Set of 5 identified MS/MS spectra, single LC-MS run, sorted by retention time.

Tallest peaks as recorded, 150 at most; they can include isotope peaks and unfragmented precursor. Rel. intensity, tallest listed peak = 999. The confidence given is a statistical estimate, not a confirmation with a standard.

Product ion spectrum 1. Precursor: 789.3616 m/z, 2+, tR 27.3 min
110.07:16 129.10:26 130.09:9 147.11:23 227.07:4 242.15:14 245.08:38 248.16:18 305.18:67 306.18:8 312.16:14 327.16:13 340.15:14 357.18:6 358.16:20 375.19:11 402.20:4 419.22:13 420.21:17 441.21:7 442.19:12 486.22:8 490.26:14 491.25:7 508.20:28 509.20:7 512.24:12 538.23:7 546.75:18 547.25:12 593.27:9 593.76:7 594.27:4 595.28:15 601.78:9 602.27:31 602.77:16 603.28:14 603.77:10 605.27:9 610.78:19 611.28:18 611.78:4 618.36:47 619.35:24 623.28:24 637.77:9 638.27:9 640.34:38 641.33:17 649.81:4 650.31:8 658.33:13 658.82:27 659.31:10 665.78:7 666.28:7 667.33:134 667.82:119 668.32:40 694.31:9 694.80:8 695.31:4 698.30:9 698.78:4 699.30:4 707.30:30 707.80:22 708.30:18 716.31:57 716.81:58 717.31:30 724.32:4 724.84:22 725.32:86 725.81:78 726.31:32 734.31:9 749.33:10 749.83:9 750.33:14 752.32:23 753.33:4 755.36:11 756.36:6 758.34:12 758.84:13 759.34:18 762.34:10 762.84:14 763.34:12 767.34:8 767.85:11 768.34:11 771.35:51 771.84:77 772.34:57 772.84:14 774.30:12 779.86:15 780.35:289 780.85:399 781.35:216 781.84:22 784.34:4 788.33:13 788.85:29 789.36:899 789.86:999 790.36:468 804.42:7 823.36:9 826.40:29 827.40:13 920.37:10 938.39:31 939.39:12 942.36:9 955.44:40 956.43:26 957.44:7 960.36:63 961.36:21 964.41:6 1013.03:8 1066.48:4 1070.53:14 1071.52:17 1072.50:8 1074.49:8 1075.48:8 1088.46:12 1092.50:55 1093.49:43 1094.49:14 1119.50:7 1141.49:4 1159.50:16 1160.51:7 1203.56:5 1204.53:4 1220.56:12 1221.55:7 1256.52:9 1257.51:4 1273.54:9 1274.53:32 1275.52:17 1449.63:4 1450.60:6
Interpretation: EDIQHEADKANGTK, carrying a sodium ion in place of a proton (+21.982 Da) at an undetermined site
Assignment confidence: very likely
Fragment matches:
789.86,prec(2+) 13C
789.36,prec(2+)
790.36,prec(2+) 13C2
780.85,prec-NH3(2+)
780.35,prec-H2O(2+)
781.35,prec-NH3(2+) 13C
667.33,y(12)(2+)
667.82,y(12)(2+) 13C
305.18,y(3)
960.36,b(8)
716.81,b(13)(2+) 13C
716.31,b(13)(2+)
1092.50,y(10)
618.36,y(6)
668.32,y(12)(2+) 13C2
955.44,y(9)
245.08,b(2)
602.27,y(11)-NH3(2+)
717.31,b(13)(2+) 13C2
707.30,b(13)-H2O(2+)
826.40,y(8)
658.82,y(12)-NH3(2+)
129.10,y(1)-H2O
623.28,b(5)
147.11,y(1)
752.32,b(6)
724.84,y(13)(2+)
707.80,b(13)-H2O(2+) 13C
961.36,b(8) 13C
358.16,b(3)
610.78,y(11)(2+)
708.30,b(13)-H2O(2+) 13C2
546.75,y(10)(2+)
248.16,y(2)
611.28,y(11)(2+) 13C
1159.50,b(10)
110.07,imm H
602.77,y(11)-NH3(2+) 13C
595.28,a(5)
603.28,y(11)-NH3(2+) 13C2
490.26,y(5)
242.15,internal-IQ
340.15,b(3)-H2O
827.40,y(8) 13C
658.33,y(12)-H2O(2+)
419.22,y(4)
1220.56,y(11)
547.25,y(10)(2+) 13C
1088.46,b(9)
755.36,y(7)
603.77,y(11)-NH3(2+) 13C3
659.31,y(12)-NH3(2+) 13C
823.36,b(7)
942.36,b(8)-H2O
605.27,b(5)-H2O
1256.52,b(11)-NH3
130.09,y(1)-NH3
601.78,y(11)-H2O(2+)
734.31,b(6)-H2O
1273.54,b(11)
1074.49,y(10)-H2O
486.22,b(4)
1075.48,y(10)-NH3
306.18,y(3) 13C
665.78,b(12)(2+)
666.28,b(12)(2+) 13C
1160.51,b(10) 13C
357.18,internal-DIQ
402.20,y(4)-NH3
227.07,b(2)-H2O
753.33,b(6) 13C
1141.49,b(10)-H2O
611.78,y(11)(2+) 13C2
724.32,a(6)

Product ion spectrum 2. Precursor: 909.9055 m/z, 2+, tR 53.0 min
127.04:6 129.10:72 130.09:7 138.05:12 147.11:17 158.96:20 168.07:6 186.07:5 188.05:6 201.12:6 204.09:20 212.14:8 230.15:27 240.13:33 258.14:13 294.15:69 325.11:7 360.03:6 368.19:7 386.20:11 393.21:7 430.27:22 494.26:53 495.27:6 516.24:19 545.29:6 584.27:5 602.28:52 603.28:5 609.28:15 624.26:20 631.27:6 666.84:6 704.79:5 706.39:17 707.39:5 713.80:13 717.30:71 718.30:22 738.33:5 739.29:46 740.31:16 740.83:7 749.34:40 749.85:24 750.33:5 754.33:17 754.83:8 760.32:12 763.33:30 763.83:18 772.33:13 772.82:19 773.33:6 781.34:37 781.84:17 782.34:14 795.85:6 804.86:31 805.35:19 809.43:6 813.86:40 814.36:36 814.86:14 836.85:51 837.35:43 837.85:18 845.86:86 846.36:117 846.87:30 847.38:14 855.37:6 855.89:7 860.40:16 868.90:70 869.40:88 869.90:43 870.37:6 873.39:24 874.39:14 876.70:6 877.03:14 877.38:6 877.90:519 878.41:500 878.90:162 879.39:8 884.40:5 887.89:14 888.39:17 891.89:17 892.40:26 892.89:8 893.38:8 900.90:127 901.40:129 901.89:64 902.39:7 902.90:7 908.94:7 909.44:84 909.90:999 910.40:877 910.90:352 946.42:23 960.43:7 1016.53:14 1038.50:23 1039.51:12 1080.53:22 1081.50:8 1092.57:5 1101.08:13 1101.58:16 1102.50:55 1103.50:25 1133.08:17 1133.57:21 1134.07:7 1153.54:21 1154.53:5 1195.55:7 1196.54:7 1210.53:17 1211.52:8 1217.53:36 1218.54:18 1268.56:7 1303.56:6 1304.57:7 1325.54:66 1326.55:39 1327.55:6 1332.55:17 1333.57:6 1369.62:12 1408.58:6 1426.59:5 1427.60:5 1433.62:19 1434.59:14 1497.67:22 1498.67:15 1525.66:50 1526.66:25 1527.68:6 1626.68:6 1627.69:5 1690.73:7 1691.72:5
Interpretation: KEQTDDGVSVEDTVM(+15.99)K with a sodium ion in place of a proton (+21.982 Da); the site is not settled
Assignment confidence: very likely
Fragment matches:
909.90,prec(2+)
910.40,prec(2+) 13C
877.90,prec-CH4SO(2+)
878.41,prec-CH4SO(2+) 13C
910.90,prec(2+) 13C2
878.90,prec-CH4SO(2+) 13C2
901.40,prec-H2O(2+) 13C
900.90,prec-H2O(2+)
846.36,y(15)(2+) 13C
845.86,y(15)(2+)
129.10,y(1)-H2O
717.30,b(6)
294.15,y(2)
1325.54,b(12)
901.89,prec-H2O(2+) 13C2
1102.50,y(10)
494.26,y(4)
602.28,b(5)
836.85,b(15)(2+)
1525.66,b(14)
837.35,b(15)(2+) 13C
749.34,y(14)-CH4SO(2+)
813.86,y(15)-CH4SO(2+)
1326.55,b(12) 13C
781.34,y(14)(2+)
814.36,y(15)-CH4SO(2+) 13C
1217.53,y(11)
240.13,b(2)-H2O
763.33,b(14)(2+)
230.15,a(2)
1103.50,y(10) 13C
1526.66,b(14) 13C
873.39,b(8)
1038.50,y(10)-CH4SO
946.42,y(8)
1497.67,a(14)
718.30,b(6) 13C
1153.54,y(11)-CH4SO
1433.62,y(13)
772.82,y(14)-NH3(2+)
837.85,b(15)(2+) 13C2
1218.54,y(11) 13C
763.83,b(14)(2+) 13C
781.84,y(14)(2+) 13C
1332.55,y(12)
754.33,b(14)-H2O(2+)
1210.53,b(11)
147.11,y(1)
609.28,y(5)
1498.67,a(14) 13C
782.34,y(14)(2+) 13C2
814.86,y(15)-CH4SO(2+) 13C2
874.39,b(8) 13C
258.14,b(2)
772.33,y(14)-H2O(2+)
713.80,b(13)(2+)
1039.51,y(10)-CH4SO 13C
760.32,y(6)
386.20,b(3)
1211.52,b(11) 13C
754.83,b(14)-H2O(2+) 13C
1268.56,y(12)-CH4SO
368.19,b(3)-H2O
902.39,prec-H2O(2+) 13C3
130.09,y(1)-NH3
393.21,y(3)
960.43,b(9)
201.12,internal-TV
1327.55,b(12) 13C2
1408.58,b(13)-H2O
495.27,y(4) 13C
545.29,y(5)-CH4SO
1527.68,b(14) 13C2
773.33,y(14)-NH3(2+) 13C
603.28,b(5) 13C
1427.60,b(13) 13C
1426.59,b(13)
584.27,b(5)-H2O
704.79,b(13)-H2O(2+)

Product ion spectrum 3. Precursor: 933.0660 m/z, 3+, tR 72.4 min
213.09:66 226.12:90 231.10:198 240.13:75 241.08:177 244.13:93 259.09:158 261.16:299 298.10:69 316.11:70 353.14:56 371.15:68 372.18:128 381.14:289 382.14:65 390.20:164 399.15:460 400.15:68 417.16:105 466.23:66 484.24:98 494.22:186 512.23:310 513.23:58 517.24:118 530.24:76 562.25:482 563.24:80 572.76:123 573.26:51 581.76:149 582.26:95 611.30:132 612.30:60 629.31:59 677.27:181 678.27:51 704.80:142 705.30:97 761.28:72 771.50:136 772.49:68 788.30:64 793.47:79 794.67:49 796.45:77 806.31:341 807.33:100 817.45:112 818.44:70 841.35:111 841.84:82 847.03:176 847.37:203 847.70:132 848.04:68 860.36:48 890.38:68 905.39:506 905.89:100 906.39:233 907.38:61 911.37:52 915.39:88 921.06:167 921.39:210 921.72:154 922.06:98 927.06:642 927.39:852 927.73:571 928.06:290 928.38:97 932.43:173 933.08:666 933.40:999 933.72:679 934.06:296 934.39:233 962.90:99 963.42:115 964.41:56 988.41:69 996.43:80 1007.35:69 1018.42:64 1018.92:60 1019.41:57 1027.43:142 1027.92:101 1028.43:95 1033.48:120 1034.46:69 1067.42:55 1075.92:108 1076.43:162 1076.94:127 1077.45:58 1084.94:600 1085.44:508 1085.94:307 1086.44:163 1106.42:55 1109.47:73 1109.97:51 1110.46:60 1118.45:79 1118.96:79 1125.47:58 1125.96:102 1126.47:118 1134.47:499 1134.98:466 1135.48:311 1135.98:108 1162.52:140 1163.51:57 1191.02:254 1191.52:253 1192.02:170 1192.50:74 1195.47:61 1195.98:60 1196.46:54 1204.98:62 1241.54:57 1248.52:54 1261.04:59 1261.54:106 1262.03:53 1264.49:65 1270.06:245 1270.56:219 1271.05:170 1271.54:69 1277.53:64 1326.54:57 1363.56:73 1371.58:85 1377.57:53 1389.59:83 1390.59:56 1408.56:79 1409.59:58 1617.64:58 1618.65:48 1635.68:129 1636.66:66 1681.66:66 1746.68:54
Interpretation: EEGTLVDEDKGTDMDEKVEN(+0.98)GDENK
Assignment confidence: near certain
Chemical formula: C111H177N29O53S
Calculated mass: 2796.1767 Da
Mass error: -0.2 ppm
Stretches of unproven order: G11-D13, G21-D22, N24-K25
Fragment matches:
927.39,prec-H2O(3+) 13C
927.06,prec-H2O(3+)
1084.94,y(19)(2+)
927.73,prec-H2O(3+) 13C2
1085.44,y(19)(2+) 13C
905.39,y(8)
1134.47,y(20)(2+)
562.25,y(5)
1134.98,y(20)(2+) 13C
399.15,b(4)-H2O
806.31,y(7)
1135.48,y(20)(2+) 13C2
512.23,b(5)-H2O
1085.94,y(19)(2+) 13C2
261.16,y(2)
928.06,prec-H2O(3+) 13C3
1191.02,y(21)(2+)
1191.52,y(21)(2+) 13C
1270.06,y(23)(2+)
906.39,y(8) 13C
1270.56,y(23)(2+) 13C
847.37,y(23)(3+) 13C
231.10,a(2)
677.27,y(6)
241.08,b(2)-H2O
847.03,y(23)(3+)
1192.02,y(21)(2+) 13C2
1271.05,y(23)(2+) 13C2
390.20,y(3)
1086.44,y(19)(2+) 13C3
1076.43,y(19)-NH3(2+)
259.09,b(2)
581.76,y(10)(2+)
1027.43,y(18)(2+)
704.80,y(12)(2+)
1162.52,y(10)
611.30,b(6)-H2O
847.70,y(23)(3+) 13C2
1635.68,b(15)
372.18,y(3)-H2O
1076.94,y(19)-NH3(2+) 13C
572.76,y(10)-H2O(2+)
1033.48,y(9)
517.24,y(9)(2+)
1126.47,y(20)-NH3(2+) 13C
841.35,y(15)(2+)
1075.92,y(19)-H2O(2+)
1135.98,y(20)(2+) 13C3
1261.54,y(23)-NH3(2+)
417.16,b(4)
1125.96,y(20)-NH3(2+)
807.33,y(7) 13C
962.90,y(17)(2+)
705.30,y(12)(2+) 13C
582.26,y(10)(2+) 13C
244.13,y(2)-NH3
1371.58,b(13)-H2O
1389.59,b(13)
996.43,b(18)(2+)
563.24,y(5) 13C
1118.45,b(20)(2+)
1408.56,y(12)
1118.96,b(20)(2+) 13C
530.24,b(5)
1109.47,b(20)-H2O(2+)
316.11,b(3)
988.41,b(9)
298.10,b(3)-H2O
848.04,y(23)(3+) 13C3
400.15,b(4)-H2O 13C
1681.66,y(15)
1277.53,y(11)
1018.42,y(18)-H2O(2+)
788.30,y(7)-H2O
1195.47,b(22)-H2O(2+)
1018.92,y(18)-H2O(2+) 13C
1195.98,b(22)-H2O(2+) 13C
629.31,b(6)
1261.04,y(23)-H2O(2+)
1077.45,y(19)-NH3(2+) 13C2
1617.64,b(15)-H2O
513.23,b(5)-H2O 13C
1125.47,y(20)-H2O(2+)
1241.54,y(22)(2+)
1390.59,b(13) 13C
1746.68,b(16)-H2O
1109.97,b(20)-H2O(2+) 13C
573.26,y(10)-H2O(2+) 13C
678.27,y(6) 13C
1618.65,b(15)-H2O 13C

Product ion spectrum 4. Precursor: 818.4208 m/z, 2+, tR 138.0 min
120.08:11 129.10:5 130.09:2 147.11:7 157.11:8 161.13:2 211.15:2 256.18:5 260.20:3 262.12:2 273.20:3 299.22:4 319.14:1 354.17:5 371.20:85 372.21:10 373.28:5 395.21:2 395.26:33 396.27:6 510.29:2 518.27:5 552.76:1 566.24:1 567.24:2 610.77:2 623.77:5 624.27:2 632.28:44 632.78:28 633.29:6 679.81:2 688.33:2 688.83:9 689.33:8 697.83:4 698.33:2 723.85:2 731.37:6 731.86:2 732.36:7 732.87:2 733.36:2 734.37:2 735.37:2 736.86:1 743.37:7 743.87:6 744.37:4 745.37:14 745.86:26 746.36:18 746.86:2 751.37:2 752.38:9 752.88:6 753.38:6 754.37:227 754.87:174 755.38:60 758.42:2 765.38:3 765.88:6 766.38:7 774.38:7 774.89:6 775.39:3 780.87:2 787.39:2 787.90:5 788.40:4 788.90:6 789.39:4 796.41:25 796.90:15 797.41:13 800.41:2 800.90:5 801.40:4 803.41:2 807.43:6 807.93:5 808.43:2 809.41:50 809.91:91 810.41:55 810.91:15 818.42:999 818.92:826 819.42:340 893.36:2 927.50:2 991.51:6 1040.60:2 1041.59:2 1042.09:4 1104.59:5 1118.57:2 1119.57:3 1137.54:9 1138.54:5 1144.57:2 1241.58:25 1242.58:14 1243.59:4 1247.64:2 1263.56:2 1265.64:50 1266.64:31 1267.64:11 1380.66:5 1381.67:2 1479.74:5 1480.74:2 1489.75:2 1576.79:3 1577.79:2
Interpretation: RVDFSTATFTDILK with a sodium ion in place of a proton (+21.982 Da); the site is not settled
Assignment confidence: very likely
Fragment matches:
818.42,prec(2+)
818.92,prec(2+) 13C
819.42,prec(2+) 13C2
809.91,prec-NH3(2+)
371.20,b(3)
810.41,prec-NH3(2+) 13C
809.41,prec-H2O(2+)
1265.64,y(11)
632.28,b(11)(2+)
1266.64,y(11) 13C
632.78,b(11)(2+) 13C
810.91,prec-NH3(2+) 13C2
745.37,b(13)(2+)
120.08,imm F
1267.64,y(11) 13C2
372.21,b(3) 13C
688.83,b(12)(2+)
689.33,b(12)(2+) 13C
147.11,y(1)
731.37,y(13)-H2O(2+)
633.29,b(11)(2+) 13C2
1380.66,y(12)
1479.74,y(13)
129.10,y(1)-H2O
256.18,b(2)
354.17,b(3)-NH3
373.28,y(3)
518.27,b(4)
623.77,b(11)-NH3(2+)
260.20,y(2)
1381.67,y(12) 13C
130.09,y(1)-NH3
510.29,y(4)
1118.57,y(10)
1480.74,y(13) 13C
731.86,y(13)-NH3(2+)
1263.56,b(11)
1247.64,y(11)-H2O
624.27,b(11)-NH3(2+) 13C
679.81,b(12)-H2O(2+)
736.86,b(13)-NH3(2+)

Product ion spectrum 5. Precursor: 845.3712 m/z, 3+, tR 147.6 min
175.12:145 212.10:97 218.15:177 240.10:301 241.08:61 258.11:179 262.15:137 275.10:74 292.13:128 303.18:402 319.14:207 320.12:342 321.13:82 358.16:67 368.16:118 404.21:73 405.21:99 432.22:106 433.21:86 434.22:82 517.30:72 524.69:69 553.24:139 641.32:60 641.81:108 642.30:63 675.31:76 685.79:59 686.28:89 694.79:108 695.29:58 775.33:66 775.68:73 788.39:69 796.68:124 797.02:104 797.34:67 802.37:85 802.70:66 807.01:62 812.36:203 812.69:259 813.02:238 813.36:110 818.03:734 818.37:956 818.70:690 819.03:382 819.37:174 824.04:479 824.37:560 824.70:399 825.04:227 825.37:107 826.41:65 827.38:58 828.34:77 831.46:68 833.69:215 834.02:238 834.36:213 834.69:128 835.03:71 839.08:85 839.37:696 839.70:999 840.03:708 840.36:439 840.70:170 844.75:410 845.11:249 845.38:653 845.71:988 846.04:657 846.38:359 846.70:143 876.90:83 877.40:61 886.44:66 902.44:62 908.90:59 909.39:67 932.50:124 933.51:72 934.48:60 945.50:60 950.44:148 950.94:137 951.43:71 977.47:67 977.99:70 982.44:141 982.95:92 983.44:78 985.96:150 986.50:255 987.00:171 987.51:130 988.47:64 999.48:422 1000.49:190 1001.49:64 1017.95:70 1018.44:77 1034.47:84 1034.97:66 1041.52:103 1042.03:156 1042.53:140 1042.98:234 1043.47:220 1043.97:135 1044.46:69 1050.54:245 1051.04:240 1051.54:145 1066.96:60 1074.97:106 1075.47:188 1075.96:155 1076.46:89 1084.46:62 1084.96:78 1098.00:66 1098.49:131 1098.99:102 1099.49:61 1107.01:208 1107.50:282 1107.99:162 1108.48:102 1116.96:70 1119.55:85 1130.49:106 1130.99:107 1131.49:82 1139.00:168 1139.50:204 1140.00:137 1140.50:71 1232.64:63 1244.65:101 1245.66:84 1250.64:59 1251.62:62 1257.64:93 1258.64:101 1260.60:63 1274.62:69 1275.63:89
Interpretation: EQQNAFYEILNM(+15.99)PNLNEEQR plus a potassium ion in place of a proton (+37.956 Da), site not determined
Assignment confidence: very likely
Protein match: Immunoglobulin G-binding protein A (spa, P38507)
Fragment matches:
839.70,prec-H2O(3+) 13C
840.03,prec-H2O(3+) 13C2
839.37,prec-H2O(3+)
824.37,prec-CH4SO(3+) 13C
824.04,prec-CH4SO(3+)
840.36,prec-H2O(3+) 13C3
999.48,y(8)
303.18,y(2)
824.70,prec-CH4SO(3+) 13C2
240.10,b(2)-H2O
1042.98,y(17)-CH4SO(2+)
825.04,prec-CH4SO(3+) 13C3
1043.47,y(17)-CH4SO(2+) 13C
1139.50,y(18)(2+) 13C
1000.49,y(8) 13C
1075.47,y(17)(2+) 13C
258.11,b(2)
1139.00,y(18)(2+)
1075.96,y(17)(2+) 13C2
985.96,y(16)-CH4SO(2+)
950.44,y(15)-CH4SO(2+)
175.12,y(1)
982.44,y(15)(2+)
553.24,b(5)-H2O
950.94,y(15)-CH4SO(2+) 13C
1140.00,y(18)(2+) 13C2
1043.97,y(17)-CH4SO(2+) 13C2
368.16,b(3)-H2O
1130.99,y(18)-NH3(2+) 13C
1074.97,y(17)(2+)
1130.49,y(18)-NH3(2+)
432.22,y(3)
982.95,y(15)(2+) 13C
1076.46,y(17)(2+) 13C3
876.90,y(14)-CH4SO(2+)
1131.49,y(18)-NH3(2+) 13C2
1018.44,y(16)(2+) 13C
675.31,y(5)
951.43,y(15)-CH4SO(2+) 13C2
1140.50,y(18)(2+) 13C3
1017.95,y(16)(2+)
1044.46,y(17)-CH4SO(2+) 13C3
788.39,y(6)
1001.49,y(8) 13C2
902.44,y(7)
241.08,b(2)-NH3
877.40,y(14)-CH4SO(2+) 13C
908.90,y(14)(2+)
827.38,y(13)(2+)

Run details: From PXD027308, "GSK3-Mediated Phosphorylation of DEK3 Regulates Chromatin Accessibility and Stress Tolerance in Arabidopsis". Taxon: Arabidopsis thaliana. Experimental condition: material: seedling nuclei; time: 10 days old; genotype: DEK3-GFP wild type; treatment: GFP immunoprecipitation; extract: anti-GFP pull-down of cross-linked nuclear extract. The sample was digested using trypsin. Fragmentation by HCD; spectra measured on Q Exactive.